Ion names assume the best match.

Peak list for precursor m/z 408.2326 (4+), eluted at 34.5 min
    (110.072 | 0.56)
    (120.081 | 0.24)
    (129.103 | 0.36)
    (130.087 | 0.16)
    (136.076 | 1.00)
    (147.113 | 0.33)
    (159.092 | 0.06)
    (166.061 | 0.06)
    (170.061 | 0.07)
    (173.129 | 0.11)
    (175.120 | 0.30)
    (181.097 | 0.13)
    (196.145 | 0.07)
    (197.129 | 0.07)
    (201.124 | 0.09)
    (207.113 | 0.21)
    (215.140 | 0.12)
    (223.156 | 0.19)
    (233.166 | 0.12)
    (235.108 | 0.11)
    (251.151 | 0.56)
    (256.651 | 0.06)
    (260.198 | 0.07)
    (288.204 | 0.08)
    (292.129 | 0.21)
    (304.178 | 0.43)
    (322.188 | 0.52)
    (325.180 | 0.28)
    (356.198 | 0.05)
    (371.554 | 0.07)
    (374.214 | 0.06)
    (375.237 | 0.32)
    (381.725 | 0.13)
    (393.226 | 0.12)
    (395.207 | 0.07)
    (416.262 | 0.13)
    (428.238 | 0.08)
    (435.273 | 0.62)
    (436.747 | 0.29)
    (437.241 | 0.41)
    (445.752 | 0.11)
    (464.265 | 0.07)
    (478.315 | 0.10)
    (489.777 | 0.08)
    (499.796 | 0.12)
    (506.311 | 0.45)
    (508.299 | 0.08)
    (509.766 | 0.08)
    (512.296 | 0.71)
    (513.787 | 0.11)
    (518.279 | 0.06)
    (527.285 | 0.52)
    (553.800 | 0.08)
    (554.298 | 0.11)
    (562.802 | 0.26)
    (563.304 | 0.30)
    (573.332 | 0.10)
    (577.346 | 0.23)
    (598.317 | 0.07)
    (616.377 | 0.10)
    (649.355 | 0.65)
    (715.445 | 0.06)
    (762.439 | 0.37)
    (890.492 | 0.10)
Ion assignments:
mz,ion
136.076,immonium Y
512.296,y4
649.355,y5
435.273,b4
110.072,immonium H
251.151,b2
527.285,y8^2
322.188,b3
506.311,b5
304.178,b3-H2O
437.241,y7-NH3^2
762.439,y6
375.237,y3
563.304,y9^2 13C
175.120,y1
436.747,y7-H2O^2
325.180,y5^2
562.802,y9^2
577.346,b6
292.129,internal YQ
207.113,internal AY-CO
223.156,a2
381.725,y6^2
445.752,y7^2
173.129,internal SL-CO
235.108,internal AY
554.298,y9-H2O^2 13C
478.315,a5
890.492,y7
201.124,internal SL
553.800,y9-H2O^2
288.204,y2
598.317,y10^2
518.279,y8-H2O^2
256.651,y4^2
Plausible peptides:
* HLALAAYQIHHSLR: very high
Formula: C74H116N24O18
Calculated mass: 1628.8899 Da
Matched intensity: 77%
Bonds covered: 12 of 13
From protein: Hyaluronidase-3 (HYAL3, O43820)
Protein's organism: Homo sapiens
Measured neutral mass: 1628.901 Da
Order taken from the database: H1-L2

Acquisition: Source species: Homo sapiens. Protease for the digest: trypsin. The spectra were recorded with HCD fragmentation.